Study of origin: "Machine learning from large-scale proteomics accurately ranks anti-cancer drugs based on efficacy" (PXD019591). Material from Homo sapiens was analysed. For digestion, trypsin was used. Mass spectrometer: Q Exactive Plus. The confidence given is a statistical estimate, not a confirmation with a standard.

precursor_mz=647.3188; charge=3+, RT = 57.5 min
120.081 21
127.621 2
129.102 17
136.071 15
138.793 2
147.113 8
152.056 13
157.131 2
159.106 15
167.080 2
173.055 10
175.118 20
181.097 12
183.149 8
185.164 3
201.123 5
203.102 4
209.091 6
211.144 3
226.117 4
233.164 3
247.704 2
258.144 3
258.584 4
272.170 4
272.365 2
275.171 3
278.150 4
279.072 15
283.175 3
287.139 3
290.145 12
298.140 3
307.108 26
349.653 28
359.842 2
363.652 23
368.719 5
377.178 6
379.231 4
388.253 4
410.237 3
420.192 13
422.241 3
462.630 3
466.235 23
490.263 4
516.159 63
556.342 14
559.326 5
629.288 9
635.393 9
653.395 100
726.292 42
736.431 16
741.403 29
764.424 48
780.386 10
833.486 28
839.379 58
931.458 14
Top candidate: HS[Phospho]PNPLLVAPT[Phospho]PPALQK 0.99
Mods: phosphorylation on S2 and phosphorylation on T11
Monoisotopic mass: 1938.9370 Da
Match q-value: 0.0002
Organism: Homo sapiens
Observed mass: 1938.935 Da
Peak identities: 653.395 (y6), 516.159 (b4), 839.379 (b7), 726.292 (b6), 741.403 (b7-H3PO4), 833.486 (y8-H3PO4), 307.108 (b5^2+), 363.652 (b6^2+), 466.235 (y8^2+), 129.102 (y1-H2O), 736.431 (y7-H3PO4), 279.072 (internal PT[Phospho]), 556.342 (y5), 931.458 (y8), 420.192 (b7^2+), 183.149 (internal PL-CO), 147.113 (y1), 368.719 (y7-H3PO4^2+), 388.253 (y3), 379.231 (internal PPAL), 258.584 (b4^2+), 258.144 (y2-NH3), 422.241 (internal PNPL), 211.144 (internal PL), 410.237 (internal PALQ), 275.171 (y2)